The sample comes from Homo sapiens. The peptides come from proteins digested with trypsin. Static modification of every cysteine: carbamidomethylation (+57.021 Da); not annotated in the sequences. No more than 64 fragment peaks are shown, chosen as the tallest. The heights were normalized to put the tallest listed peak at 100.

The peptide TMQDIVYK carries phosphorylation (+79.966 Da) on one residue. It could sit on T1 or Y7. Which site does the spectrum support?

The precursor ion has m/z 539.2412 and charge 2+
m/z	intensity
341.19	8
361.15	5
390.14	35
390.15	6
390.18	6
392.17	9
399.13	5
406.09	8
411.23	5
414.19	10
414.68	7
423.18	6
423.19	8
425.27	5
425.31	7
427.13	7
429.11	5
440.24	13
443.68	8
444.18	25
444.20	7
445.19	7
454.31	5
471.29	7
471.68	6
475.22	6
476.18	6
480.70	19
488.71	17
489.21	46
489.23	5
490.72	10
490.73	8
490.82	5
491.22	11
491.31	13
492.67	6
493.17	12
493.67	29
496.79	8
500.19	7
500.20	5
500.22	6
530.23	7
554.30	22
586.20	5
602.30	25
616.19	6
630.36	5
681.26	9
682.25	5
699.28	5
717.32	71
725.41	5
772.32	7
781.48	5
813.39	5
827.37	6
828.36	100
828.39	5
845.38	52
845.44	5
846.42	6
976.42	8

For y3 at 489.21, y5 at 717.32 and y6 at 845.38, Y7 gives a match and placement on T1 gives none. The modification sits at Y7, so the peptide is TMQDIVY[Phospho]K.

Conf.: 99%
Matched peaks: 390.14: y2 | 489.21: y3 | 602.30: y4 | 717.32: y5 | 845.38: y6 | 423.19: y6++ | 976.42: y7 | 488.71: y7++ | 361.15: b3 | 476.18: b4 | 827.37: y6-H2O | 828.36: y6-NH3 | 414.19: y6-H2O++ | 414.68: y6-NH3++ | 530.23: precursor-H2O++